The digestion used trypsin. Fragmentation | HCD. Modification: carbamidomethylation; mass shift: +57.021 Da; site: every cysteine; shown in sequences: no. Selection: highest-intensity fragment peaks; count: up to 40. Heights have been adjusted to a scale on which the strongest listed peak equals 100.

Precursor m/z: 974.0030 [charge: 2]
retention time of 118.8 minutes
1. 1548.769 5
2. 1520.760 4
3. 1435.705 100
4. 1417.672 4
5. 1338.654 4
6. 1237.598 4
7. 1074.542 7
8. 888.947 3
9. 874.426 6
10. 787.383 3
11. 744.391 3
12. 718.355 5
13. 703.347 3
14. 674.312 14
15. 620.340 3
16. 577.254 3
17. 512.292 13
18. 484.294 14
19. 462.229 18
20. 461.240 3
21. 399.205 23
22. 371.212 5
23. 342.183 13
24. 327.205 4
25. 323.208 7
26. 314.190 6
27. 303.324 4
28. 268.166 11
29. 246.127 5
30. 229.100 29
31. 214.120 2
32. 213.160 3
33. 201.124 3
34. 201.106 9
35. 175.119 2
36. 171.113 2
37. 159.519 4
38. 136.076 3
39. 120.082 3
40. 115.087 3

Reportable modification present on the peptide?
Yes, list deamidation on N14.

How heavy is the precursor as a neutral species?
1945.991 Da = 2 × (m/z − 1.00728).

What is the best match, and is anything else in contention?
GLPMIPTYVTSLPN[+0.9840]GTER, 0.99

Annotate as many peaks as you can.
y1 +R (175.119), y4 +GTE (462.229), y5 +N[+0.9840] (577.254), y6 +P (674.312), y7 +L (787.383), y8 +S (874.426), y10 +VT (1074.542), y11 +Y (1237.598), y12 +T (1338.654), y13 +P (1435.705), y13++ (718.355), y14 +I (1548.769), y16++ +PM (888.947), b2 +GL (171.113), b3 +P (268.166), b4 +M (399.205), b5 +I (512.292), a4 (371.212), a5 (484.294), int PM-CO (201.106), int VT (201.124), int PM (229.100), int LPM (342.183), int PTYV (461.240), int PMIPTY (703.347), immonium Y (136.076)